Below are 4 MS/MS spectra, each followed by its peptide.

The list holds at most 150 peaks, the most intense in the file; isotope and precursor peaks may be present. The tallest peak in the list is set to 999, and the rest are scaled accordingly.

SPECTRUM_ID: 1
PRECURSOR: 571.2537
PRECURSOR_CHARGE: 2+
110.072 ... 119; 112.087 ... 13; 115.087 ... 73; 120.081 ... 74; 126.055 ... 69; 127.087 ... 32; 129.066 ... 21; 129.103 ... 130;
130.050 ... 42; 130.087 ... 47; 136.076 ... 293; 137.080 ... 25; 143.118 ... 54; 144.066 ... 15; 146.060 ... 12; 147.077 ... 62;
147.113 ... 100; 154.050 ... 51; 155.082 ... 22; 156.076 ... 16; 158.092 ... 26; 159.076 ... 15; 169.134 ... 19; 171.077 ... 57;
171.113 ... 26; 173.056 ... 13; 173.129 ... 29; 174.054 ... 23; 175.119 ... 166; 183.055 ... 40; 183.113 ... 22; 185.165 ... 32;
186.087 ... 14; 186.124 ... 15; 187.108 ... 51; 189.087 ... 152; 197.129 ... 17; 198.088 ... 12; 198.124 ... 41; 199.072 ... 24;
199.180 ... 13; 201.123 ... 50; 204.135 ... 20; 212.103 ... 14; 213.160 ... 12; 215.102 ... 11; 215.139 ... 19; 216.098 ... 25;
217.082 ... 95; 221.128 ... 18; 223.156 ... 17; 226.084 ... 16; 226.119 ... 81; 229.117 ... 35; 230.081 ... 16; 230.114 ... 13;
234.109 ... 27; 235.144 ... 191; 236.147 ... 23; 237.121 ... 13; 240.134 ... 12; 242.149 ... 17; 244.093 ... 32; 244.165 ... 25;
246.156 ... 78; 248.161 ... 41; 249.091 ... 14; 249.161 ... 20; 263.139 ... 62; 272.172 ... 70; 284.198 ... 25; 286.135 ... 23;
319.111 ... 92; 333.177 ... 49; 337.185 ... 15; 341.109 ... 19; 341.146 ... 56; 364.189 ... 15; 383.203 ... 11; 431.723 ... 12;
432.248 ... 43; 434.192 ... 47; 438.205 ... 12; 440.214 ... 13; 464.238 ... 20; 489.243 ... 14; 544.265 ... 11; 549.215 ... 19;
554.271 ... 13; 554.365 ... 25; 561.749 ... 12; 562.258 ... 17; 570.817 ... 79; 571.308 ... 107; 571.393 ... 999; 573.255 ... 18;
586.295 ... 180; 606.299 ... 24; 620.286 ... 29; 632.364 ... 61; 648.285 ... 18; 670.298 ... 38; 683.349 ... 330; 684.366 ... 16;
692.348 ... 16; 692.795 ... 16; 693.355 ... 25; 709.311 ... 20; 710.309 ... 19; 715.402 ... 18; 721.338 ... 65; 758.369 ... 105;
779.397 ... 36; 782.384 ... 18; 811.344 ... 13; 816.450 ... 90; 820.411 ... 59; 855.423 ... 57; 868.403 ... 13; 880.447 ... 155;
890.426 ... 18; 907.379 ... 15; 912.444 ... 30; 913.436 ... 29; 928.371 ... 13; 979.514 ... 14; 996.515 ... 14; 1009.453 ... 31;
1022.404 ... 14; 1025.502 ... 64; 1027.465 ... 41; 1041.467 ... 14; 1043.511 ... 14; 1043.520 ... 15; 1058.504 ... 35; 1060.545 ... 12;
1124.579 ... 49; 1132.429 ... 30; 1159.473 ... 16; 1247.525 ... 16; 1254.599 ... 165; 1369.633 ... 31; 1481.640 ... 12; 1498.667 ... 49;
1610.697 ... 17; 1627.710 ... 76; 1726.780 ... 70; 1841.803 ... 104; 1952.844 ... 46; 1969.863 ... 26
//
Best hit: GDTFTSVGDDK (strong)
Error: -0.6 ppm
Explained intensity: 7%
Observed mass: 1140.493 Da
Fragment matches:
| m/z | ion |
|---|---|
| 147.113 | y1 |
| 434.192 | y4 |
| 620.286 | y6 |
| 721.338 | y7 |
| 868.403 | y8 |
| 173.056 | b2 |
| 129.103 | y1-H2O |
| 130.087 | y1-NH3 |
| 562.258 | parent-H2O^2+ |
| 120.081 | immonium F |

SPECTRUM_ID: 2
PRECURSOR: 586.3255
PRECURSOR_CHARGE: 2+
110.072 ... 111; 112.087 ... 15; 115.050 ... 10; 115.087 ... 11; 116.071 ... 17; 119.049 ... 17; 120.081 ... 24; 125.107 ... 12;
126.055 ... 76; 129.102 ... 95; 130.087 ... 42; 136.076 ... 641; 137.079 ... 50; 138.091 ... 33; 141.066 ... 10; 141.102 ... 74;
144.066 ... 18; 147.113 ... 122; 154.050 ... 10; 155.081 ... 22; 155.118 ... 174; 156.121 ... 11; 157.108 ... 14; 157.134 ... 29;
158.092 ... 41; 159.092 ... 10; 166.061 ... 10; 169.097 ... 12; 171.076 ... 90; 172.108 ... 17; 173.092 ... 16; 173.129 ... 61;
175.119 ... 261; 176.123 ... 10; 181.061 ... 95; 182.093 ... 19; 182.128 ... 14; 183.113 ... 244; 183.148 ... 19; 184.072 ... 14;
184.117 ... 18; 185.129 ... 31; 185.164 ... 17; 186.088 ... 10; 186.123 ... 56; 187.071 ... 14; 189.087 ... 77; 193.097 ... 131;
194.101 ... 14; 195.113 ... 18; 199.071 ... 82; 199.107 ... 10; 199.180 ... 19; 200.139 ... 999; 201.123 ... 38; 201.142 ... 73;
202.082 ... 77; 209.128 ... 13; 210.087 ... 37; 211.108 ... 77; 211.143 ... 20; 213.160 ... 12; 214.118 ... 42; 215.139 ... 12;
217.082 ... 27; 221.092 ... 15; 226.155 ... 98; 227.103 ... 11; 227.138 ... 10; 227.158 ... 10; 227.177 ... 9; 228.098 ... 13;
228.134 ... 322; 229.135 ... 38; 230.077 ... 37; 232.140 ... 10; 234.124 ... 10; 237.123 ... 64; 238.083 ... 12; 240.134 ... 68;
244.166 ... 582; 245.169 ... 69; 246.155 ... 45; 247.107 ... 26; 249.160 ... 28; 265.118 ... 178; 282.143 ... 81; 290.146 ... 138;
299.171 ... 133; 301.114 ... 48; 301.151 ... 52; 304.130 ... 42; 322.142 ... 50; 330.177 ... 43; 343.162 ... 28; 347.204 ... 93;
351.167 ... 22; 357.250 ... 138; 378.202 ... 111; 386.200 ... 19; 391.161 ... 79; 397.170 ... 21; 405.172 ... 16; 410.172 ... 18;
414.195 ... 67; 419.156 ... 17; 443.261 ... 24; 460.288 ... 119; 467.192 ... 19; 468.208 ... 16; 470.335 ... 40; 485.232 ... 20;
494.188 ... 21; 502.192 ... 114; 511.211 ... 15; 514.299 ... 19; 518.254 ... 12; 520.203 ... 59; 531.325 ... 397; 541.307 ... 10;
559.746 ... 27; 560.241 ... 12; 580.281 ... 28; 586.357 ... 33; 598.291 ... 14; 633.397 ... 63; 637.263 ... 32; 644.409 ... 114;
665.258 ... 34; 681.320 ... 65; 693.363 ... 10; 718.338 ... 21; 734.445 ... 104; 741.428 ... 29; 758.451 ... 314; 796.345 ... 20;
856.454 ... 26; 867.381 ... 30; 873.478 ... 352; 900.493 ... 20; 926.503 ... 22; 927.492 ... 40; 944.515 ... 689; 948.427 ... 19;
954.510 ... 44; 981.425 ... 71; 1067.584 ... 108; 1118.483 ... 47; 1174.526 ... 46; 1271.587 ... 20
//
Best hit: NLADNIALTAR (very strong)
Error: +0.6 ppm
Explained intensity: 44%
Observed mass: 1170.636 Da
Fragment matches:
| m/z | ion |
|---|---|
| 175.119 | y1 |
| 246.155 | y2 |
| 347.204 | y3 |
| 460.288 | y4 |
| 531.325 | y5 |
| 644.409 | y6 |
| 758.451 | y7 |
| 873.478 | y8 |
| 944.515 | y9 |
| 228.134 | b2 |
| 299.171 | b3 |
| 414.195 | b4 |
| 157.108 | y1-H2O |
| 158.092 | y1-NH3 |
| 330.177 | y3-NH3 |
| 443.261 | y4-NH3 |
| 514.299 | y5-NH3 |
| 741.428 | y7-NH3 |
| 856.454 | y8-NH3 |
| 927.492 | y9-NH3 |
| 211.108 | b2-NH3 |
| 282.143 | b3-NH3 |
| 397.170 | b4-NH3 |
| 511.211 | b5-NH3 |
| 200.139 | a2 |
| 155.081 | internal-TA-H2O |
| 157.134 | internal-LA-CO |
| 173.092 | internal-TA |
| 185.129 | internal-LA |
| 187.071 | internal-AD |
| 202.082 | internal-DN-CO |
| 215.139 | internal-LT |
| 230.077 | internal-DN |
| 301.114 | internal-ADN |
| 343.162 | internal-DNI |
| 112.087 | immonium R-NH3 |
| 176.123 | y1 13C |
| 201.142 | a2 13C |

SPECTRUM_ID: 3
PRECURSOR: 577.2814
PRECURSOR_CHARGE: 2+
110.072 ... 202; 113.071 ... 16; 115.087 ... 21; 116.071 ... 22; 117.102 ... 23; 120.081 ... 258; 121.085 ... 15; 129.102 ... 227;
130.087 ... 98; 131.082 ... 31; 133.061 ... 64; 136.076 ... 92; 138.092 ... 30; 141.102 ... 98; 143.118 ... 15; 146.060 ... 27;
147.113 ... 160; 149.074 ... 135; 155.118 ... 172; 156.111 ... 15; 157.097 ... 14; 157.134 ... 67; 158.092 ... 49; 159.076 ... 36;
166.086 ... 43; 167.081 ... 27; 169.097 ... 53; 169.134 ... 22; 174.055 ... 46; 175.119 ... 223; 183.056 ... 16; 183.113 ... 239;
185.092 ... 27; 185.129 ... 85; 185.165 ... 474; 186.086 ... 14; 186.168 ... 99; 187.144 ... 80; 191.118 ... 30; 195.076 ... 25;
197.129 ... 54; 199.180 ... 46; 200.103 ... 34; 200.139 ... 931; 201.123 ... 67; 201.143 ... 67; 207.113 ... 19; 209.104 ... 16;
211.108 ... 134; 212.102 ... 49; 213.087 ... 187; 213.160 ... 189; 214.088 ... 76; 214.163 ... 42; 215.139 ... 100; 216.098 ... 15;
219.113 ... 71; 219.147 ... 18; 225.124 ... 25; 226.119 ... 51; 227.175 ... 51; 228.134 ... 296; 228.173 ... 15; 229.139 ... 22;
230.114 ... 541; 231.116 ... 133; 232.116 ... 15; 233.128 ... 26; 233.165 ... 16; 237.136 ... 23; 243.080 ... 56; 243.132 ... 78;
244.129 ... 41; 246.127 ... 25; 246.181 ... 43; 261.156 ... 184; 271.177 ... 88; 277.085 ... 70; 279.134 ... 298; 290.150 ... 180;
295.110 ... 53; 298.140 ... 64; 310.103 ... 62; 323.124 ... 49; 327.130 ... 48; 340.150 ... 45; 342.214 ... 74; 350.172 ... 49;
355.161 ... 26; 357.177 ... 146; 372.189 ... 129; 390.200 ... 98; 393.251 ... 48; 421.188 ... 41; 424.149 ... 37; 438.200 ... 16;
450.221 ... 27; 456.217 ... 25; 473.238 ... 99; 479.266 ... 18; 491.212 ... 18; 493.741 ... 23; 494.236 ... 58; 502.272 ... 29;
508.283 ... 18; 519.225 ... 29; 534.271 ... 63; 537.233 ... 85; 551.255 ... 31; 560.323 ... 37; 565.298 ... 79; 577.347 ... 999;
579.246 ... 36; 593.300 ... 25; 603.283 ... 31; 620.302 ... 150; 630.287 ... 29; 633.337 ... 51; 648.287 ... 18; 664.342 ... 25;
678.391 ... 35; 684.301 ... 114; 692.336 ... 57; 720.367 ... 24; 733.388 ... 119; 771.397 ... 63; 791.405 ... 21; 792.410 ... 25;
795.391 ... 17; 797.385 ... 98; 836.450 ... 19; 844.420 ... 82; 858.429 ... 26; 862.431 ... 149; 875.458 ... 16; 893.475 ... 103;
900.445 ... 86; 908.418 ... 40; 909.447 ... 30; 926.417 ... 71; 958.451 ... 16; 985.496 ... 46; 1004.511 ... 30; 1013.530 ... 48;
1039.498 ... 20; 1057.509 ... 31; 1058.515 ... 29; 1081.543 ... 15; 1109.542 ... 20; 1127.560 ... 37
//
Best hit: NLELFM[Oxidation]ENK (very strong)
Error: -0.2 ppm
Explained intensity: 30%
Observed mass: 1152.548 Da
Fragment matches:
| m/z | ion |
|---|---|
| 147.113 | y1 |
| 261.156 | y2 |
| 390.200 | y3 |
| 537.233 | y4 |
| 684.301 | y5 |
| 797.385 | y6 |
| 228.134 | b2 |
| 357.177 | b3 |
| 129.102 | y1-H2O |
| 130.087 | y1-NH3 |
| 244.129 | y2-NH3 |
| 372.189 | y3-H2O |
| 473.238 | y4-CH4SO |
| 519.225 | y4-H2O |
| 620.302 | y5-CH4SO |
| 733.388 | y6-CH4SO |
| 862.431 | y7-CH4SO |
| 908.418 | y7-H2O |
| 211.108 | b2-NH3 |
| 340.150 | b3-NH3 |
| 200.139 | a2 |
| 120.081 | immonium F |
| 121.085 | immonium F 13C |
| 201.143 | a2 13C |
| 229.139 | b2 13C |

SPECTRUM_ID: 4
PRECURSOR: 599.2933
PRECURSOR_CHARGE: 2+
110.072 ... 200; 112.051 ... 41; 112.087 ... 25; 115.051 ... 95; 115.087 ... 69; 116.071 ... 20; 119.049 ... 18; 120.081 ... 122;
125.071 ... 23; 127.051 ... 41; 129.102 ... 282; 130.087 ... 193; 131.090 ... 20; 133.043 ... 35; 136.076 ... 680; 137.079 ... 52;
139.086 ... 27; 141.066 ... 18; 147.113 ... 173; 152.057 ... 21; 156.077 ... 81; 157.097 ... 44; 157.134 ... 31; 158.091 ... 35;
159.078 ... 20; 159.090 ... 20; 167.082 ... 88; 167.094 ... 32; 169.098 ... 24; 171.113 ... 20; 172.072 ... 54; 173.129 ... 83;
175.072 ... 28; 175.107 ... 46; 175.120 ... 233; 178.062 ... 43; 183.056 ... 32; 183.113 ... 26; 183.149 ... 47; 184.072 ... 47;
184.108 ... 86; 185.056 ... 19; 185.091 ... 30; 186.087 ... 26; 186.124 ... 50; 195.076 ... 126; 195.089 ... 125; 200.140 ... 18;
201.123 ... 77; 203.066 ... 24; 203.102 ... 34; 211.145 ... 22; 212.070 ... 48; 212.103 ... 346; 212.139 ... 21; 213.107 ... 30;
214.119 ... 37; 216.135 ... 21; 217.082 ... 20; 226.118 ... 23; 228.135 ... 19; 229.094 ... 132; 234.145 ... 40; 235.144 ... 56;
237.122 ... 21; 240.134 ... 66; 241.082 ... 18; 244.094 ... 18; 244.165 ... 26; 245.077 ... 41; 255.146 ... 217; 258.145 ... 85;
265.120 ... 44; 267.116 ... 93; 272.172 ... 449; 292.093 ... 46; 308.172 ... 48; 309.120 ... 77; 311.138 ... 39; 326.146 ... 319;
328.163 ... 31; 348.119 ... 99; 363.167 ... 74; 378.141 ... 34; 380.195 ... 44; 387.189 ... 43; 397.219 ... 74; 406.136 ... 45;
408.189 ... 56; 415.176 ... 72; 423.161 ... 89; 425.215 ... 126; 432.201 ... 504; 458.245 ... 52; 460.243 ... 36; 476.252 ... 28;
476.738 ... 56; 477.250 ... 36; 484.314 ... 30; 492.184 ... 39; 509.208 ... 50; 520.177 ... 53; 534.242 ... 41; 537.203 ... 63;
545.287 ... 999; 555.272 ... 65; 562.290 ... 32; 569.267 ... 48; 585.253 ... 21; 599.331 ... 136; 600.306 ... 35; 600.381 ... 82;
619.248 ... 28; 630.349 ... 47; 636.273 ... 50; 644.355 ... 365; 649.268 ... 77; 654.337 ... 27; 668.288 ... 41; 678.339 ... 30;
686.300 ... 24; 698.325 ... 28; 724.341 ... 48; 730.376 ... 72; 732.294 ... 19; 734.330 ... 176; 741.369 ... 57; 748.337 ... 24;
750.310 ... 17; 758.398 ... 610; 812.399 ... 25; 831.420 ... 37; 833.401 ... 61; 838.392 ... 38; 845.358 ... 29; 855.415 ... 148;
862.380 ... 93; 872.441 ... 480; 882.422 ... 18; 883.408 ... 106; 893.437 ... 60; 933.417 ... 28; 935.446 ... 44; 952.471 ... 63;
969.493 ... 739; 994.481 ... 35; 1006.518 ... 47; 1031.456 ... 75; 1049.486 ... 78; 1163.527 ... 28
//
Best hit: GGNPNNVLC[Carbamidomethyl]PR (very strong)
Error: +0.0 ppm
Explained intensity: 50%
Protein's organism: Spodoptera frugiperda
Observed mass: 1196.572 Da
Fragment matches:
| m/z | ion |
|---|---|
| 175.120 | y1 |
| 272.172 | y2 |
| 432.201 | y3 |
| 545.287 | y4 |
| 644.355 | y5 |
| 758.398 | y6 |
| 872.441 | y7 |
| 969.493 | y8 |
| 115.051 | b2 |
| 229.094 | b3 |
| 326.146 | b4 |
| 158.091 | y1-NH3 |
| 255.146 | y2-NH3 |
| 415.176 | y3-NH3 |
| 741.369 | y6-NH3 |
| 855.415 | y7-NH3 |
| 952.471 | y8-NH3 |
| 476.738 | y8-NH3^2+ |
| 309.120 | b4-NH3 |
| 423.161 | b5-NH3 |
| 537.203 | b6-NH3 |
| 636.273 | b7-NH3 |
| 172.072 | internal-GN |
| 184.108 | internal-NP-CO |
| 186.124 | internal-NV-CO |
| 212.103 | internal-NP |
| 214.119 | internal-NV |
| 328.163 | internal-NNV |
| 425.215 | internal-PNNV |
| 698.325 | internal-PNNVLC[Carbamidomethyl] |
| 112.087 | immonium R-NH3 |
| 133.043 | immonium C(cam) |
| 213.107 | internal-NP 13C |

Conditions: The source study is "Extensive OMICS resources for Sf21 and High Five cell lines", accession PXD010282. Species in the dataset: Spodoptera frugiperda and Trichoplusia ni. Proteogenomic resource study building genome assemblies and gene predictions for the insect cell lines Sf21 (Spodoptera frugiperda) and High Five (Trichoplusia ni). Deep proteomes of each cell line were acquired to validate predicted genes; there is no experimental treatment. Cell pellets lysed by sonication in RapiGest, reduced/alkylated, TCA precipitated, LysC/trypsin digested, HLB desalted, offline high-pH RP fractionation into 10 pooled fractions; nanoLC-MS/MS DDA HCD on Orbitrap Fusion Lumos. Digestion was done with trypsin. These are deconvoluted peaks, so an ion of higher charge, the precursor included, can appear at its 1+ m/z.